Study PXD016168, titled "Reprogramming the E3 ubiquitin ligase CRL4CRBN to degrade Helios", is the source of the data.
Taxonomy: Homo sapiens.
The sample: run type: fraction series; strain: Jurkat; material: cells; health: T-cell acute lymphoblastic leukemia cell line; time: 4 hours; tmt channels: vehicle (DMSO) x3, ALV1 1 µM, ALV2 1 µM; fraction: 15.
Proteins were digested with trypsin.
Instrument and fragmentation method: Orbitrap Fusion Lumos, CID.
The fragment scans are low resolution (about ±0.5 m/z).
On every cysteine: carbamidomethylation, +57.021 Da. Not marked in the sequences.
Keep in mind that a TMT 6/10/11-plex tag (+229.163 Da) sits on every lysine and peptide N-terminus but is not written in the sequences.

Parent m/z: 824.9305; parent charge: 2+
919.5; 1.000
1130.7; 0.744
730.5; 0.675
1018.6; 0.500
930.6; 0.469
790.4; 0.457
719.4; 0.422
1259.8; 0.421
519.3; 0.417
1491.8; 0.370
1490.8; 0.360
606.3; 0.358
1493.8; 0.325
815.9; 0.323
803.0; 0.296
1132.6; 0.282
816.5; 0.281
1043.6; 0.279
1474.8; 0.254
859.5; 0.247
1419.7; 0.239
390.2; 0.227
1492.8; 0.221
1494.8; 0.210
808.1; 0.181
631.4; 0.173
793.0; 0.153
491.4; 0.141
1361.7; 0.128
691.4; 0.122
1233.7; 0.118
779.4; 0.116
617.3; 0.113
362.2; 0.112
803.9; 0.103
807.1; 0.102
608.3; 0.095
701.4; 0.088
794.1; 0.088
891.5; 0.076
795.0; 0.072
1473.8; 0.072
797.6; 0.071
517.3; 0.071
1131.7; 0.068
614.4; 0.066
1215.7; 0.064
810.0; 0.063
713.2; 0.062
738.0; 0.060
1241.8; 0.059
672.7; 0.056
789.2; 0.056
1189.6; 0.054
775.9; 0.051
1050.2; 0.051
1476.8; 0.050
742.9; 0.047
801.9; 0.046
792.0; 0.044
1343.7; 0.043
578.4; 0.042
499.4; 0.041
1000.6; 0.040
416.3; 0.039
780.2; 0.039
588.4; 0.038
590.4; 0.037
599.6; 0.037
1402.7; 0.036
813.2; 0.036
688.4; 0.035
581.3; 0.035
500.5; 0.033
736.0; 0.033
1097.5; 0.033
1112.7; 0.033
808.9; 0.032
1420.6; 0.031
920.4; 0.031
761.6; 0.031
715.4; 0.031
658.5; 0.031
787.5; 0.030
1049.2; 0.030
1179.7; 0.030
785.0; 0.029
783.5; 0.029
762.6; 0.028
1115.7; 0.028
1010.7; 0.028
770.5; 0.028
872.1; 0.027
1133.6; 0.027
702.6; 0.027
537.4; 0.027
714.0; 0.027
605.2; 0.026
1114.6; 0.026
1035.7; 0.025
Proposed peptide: CESLAEVNTQLR
Estimated confidence: 99%
Runners-up: none close
Elemental formula: C65[13C]4H118N19[15N]O24S; Calculated mass: 1647.8453 Da; Precursor error: +0.7 ppm; Share of listed intensity explained: 64%; Backbone bonds with an ion: 11 of 11; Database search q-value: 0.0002; Source protein: Centrosome-associated protein CEP250 (CEP250, Q9BV73); Residues: 110-121; Organism: Homo sapiens; Stretches of unproven order: none
Assigned peaks: y3+ = 416.3; y4+ = 517.3; y5+ = 631.4; y6+ = 730.5; y7+ = 859.5; y8+ = 930.6; y9+ = 1043.6; y10+ = 1130.7; y11+ = 1259.8; b1+ = 390.2; b2+ = 519.3; b3+ = 606.3; b4+ = 719.4; b5+ = 790.4; b6+ = 919.5; b7+ = 1018.6; b8+ = 1132.6; b9+ = 1233.7; b10+ = 1361.7; b11+ = 1474.8; y4-H2O+ = 499.4; y5-NH3+ = 614.4; y10-H2O+ = 1112.7; y11-H2O+ = 1241.8; b3-H2O+ = 588.4; b4-H2O+ = 701.4; b7-H2O+ = 1000.6; b8-H2O+ = 1114.6; b9-H2O+ = 1215.7; b10-H2O+ = 1343.7; a1+ = 362.2; a2+ = 491.4; a3+ = 578.4; a4+ = 691.4; a6+ = 891.5; prec-H2O++ = 815.9; b4-H2O+ isotope = 702.6; b6+ isotope = 920.4; y10+ isotope = 1131.7; b8+ isotope = 1133.6